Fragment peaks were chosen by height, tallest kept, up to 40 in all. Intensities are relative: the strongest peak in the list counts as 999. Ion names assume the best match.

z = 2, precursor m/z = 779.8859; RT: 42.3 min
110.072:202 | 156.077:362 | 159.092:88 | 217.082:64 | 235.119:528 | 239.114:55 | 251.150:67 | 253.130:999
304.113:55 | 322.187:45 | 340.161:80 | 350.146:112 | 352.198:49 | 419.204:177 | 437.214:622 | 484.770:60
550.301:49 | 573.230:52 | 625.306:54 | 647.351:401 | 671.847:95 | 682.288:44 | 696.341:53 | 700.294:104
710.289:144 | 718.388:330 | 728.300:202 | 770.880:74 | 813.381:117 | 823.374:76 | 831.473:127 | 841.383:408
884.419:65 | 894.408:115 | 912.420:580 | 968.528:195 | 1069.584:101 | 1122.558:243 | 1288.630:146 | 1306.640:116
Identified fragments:
ion	m/z
y2	253.130
y4	437.214
b8	912.420
y2-H2O	235.119
b7	841.383
y6	647.351
y1	156.077
y7	718.388
b10	1122.558
b6	728.300
imm(H)	110.072
y9	968.528
y4-H2O	419.204
b12-H2O	1288.630
b6-H2O	710.289
y8	831.473
b12	1306.640
b8-H2O	894.408
y10	1069.584
y12^2	671.847
imm(W)	159.092
y3	340.161
b7-H2O	823.374
precursor-H2O^2	770.880
int(HL)	251.150
b2	217.082
y9^2	484.770
int(TH)	239.114
b3	304.113
b5-H2O	573.230
int(THL)	352.198
y5	550.301
int(HLA)	322.187
Peptide call: TDSWTHLAPLPSPH [firm, 99%]
Chemical formula: C71H103N19O21 | Intensity explained: 93% | From protein: Kelch-like protein 33 (KLHL33, A6NCF5) | Protein's organism: Homo sapiens | Neutral mass: 1557.757 Da

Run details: Biological source: Homo sapiens. Ions fragmented via HCD.